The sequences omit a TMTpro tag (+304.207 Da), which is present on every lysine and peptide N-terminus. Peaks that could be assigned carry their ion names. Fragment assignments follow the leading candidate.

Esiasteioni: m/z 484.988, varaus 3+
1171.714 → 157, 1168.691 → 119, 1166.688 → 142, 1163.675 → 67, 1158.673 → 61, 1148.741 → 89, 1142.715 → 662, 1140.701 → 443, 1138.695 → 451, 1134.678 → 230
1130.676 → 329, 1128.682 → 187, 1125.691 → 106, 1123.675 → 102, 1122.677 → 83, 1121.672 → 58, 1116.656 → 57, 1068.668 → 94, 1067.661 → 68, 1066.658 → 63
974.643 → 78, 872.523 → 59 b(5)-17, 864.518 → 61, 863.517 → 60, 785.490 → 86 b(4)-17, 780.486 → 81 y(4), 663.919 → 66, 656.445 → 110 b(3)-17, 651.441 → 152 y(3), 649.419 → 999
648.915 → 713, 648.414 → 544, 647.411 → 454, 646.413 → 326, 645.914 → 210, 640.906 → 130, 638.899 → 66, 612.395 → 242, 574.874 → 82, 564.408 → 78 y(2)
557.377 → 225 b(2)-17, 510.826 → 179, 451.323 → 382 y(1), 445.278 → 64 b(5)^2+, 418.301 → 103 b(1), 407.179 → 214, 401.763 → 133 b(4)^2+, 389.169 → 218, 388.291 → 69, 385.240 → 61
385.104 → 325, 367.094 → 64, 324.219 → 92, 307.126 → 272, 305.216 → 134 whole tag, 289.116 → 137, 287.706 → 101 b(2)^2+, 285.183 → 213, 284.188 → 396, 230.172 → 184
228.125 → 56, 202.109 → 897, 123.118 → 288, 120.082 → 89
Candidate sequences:
1. LRVESLK 0.90
Chemical formula: C53[13C]14H119N13[15N]4O17 | Matched intensity: 13% | From protein: Olfactory marker protein (Omp, Q64288) | Organism: Mus musculus

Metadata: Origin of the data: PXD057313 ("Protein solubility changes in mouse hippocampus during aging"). The origin of the sample is Mus musculus. The sample: run type: fraction series; material: hippocampus; fraction: 10. The protease used was trypsin. The mass spectrometer used was Orbitrap Exploris 480, with HCD as the fragmentation method.